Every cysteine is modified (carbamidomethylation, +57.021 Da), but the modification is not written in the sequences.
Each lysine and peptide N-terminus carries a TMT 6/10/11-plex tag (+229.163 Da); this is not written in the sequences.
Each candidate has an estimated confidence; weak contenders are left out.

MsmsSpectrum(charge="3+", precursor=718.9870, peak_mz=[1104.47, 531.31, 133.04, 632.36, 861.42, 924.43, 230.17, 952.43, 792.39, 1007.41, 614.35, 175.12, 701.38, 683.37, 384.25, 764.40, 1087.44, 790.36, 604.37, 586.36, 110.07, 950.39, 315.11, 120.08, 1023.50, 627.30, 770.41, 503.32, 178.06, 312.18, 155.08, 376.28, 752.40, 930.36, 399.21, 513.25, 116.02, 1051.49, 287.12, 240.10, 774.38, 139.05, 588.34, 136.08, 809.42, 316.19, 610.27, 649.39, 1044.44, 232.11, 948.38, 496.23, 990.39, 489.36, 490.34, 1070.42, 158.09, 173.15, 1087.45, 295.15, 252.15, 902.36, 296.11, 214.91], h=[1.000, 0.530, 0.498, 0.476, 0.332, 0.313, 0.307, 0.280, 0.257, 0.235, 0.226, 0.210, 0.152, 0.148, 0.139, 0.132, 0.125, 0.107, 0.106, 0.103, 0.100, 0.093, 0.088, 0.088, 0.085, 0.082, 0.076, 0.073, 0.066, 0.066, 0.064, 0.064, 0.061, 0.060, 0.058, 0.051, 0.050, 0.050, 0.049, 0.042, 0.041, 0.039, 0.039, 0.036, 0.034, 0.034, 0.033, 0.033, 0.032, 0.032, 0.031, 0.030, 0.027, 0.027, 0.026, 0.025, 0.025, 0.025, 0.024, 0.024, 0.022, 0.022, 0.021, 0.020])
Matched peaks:
- 110.07: H immonium
- 120.08: F immonium
- 133.04: C(cam) immonium
- 136.08: Y immonium
- 155.08: internal PG
- 158.09: y1-NH3
- 175.12: y1
- 230.17: whole tag
- 295.15: y2-NH3
- 312.18: y2
- 315.11: internal PGC
- 384.25: b2
- 399.21: y3
- 496.23: y4-NH3
- 503.32: a3
- 513.25: y4
- 531.31: b3
- 604.37: a4
- 610.27: y5-NH3
- 614.35: b4-H2O
- 627.30: y5
- 632.36: b4
- 764.40: a5
- 774.38: b5-H2O
- 790.36: y6
- 792.39: b5
- 924.43: a6
- 950.39: y7
- 952.43: b6
- 990.39: y8-NH3
- 1007.41: y8
- 1023.50: a7
- 1051.49: b7
- 1087.44: y9-NH3
- 1104.47: y9
Best match: PGFTCCVPGCYNNSHR, secure, 99%
PTMs: only the fixed ones
Precursor error: -0.2 ppm
Matched intensity: 78%
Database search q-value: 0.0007
From protein: THAP domain-containing protein 11 (THAP11, Q96EK4)
Neutral mass: 2153.939 Da
Order taken from the database: P1-G2

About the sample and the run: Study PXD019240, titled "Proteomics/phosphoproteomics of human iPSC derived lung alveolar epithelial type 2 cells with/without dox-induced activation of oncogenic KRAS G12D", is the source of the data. Source species: Homo sapiens. Experimental condition: strain: iPSC line with NKX2-1 GFP and SFTPC tdTomato reporters; material: iPSC-derived alveolar epithelial type 2 cells; genotype: doxycycline-inducible KRAS G12D in AAVS1; extract: whole proteome; tmt mix: doxycycline vs vehicle. For digestion, trypsin was used. MS used: Q Exactive HF-X. The software merged each recognised isotope cluster into one peak at charge 1.